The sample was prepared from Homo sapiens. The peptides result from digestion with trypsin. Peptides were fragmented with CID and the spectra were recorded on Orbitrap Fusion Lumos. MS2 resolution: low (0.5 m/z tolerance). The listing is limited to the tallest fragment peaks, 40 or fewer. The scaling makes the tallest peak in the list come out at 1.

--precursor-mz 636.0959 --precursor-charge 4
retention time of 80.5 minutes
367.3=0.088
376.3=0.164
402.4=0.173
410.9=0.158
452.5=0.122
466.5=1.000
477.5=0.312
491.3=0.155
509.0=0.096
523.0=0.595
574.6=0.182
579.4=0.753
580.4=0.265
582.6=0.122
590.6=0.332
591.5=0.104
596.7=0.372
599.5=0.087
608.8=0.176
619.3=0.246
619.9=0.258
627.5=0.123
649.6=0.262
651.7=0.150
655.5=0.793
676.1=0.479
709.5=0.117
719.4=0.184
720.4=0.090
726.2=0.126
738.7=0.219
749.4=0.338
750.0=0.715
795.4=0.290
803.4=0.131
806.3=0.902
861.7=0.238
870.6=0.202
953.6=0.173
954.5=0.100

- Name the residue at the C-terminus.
  Lysine, i.e. K.

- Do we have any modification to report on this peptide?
  Yes. Modification entry: a TMT 6/10/11-plex tag on the N-terminus and a TMT 6/10/11-plex tag on K18.

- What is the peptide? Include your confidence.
  [+229.1629]-HPDSHQLFIGNLPHEVDK[+229.1629]
Est. probability: 99%

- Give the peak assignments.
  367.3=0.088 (b1)
376.3=0.164 (y1)
402.4=0.173 (b5(2+))
410.9=0.158 (unassigned)
452.5=0.122 (unassigned)
466.5=1.000 (b6(2+))
477.5=0.312 (y6(2+))
491.3=0.155 (y2)
509.0=0.096 (unassigned)
523.0=0.595 (b7(2+))
574.6=0.182 (unassigned)
579.4=0.753 (b3)
580.4=0.265 (b3+i)
582.6=0.122 (unassigned)
590.6=0.332 (y3)
591.5=0.104 (y3+i)
596.7=0.372 (b8(2+))
599.5=0.087 (unassigned)
608.8=0.176 (unassigned)
619.3=0.246 (y9(2+))
619.9=0.258 (unassigned)
627.5=0.123 (unassigned)
649.6=0.262 (unassigned)
651.7=0.150 (unassigned)
655.5=0.793 (y15(3+))
676.1=0.479 (y10(2+))
709.5=0.117 (unassigned)
719.4=0.184 (y4)
720.4=0.090 (y4+i)
726.2=0.126 (unassigned)
738.7=0.219 (b11(2+))
749.4=0.338 (y11(2+))
750.0=0.715 (unassigned)
795.4=0.290 (unassigned)
803.4=0.131 (b5)
806.3=0.902 (y12(2+))
861.7=0.238 (unassigned)
870.6=0.202 (unassigned)
953.6=0.173 (y6)
954.5=0.100 (y6+i)